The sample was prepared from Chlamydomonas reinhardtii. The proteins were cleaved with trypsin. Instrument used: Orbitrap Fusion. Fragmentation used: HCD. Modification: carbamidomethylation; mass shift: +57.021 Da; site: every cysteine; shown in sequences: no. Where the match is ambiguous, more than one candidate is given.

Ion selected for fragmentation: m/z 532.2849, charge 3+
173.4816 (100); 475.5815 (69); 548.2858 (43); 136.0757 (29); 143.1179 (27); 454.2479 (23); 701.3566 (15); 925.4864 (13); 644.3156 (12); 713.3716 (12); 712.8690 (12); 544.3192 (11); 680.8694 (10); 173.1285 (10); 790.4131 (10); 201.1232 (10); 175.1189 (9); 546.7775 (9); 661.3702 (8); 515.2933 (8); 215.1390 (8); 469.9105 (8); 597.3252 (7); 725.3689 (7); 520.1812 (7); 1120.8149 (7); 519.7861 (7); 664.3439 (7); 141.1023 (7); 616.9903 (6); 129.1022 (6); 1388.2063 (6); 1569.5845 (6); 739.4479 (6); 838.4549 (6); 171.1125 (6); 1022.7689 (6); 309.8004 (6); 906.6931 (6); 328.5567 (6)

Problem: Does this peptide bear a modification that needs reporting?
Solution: Yes. On the peptide: oxidation on M5.

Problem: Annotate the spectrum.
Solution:
| m/z | ion |
|---|---|
| 175.1189 | y1 +R |
| 725.3689 | y6 |
| 838.4549 | y7 +L |
| 925.4864 | y8 +S |
| 519.7861 | y9(2+) +L |
| 664.3439 | y12(2+) +AM(ox)A |
| 712.8690 | y13(2+) +P |
| 475.5815 | y13(3+) |
| 171.1125 | b2 +GI |
| 680.8694 | y13-CH4SO(2+) |
| 143.1179 | a2 |
| 713.3716 | y13(2+) 13C |

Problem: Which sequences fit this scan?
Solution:
1. GIPAM(ox)ALSLDNHLAR, probability 99%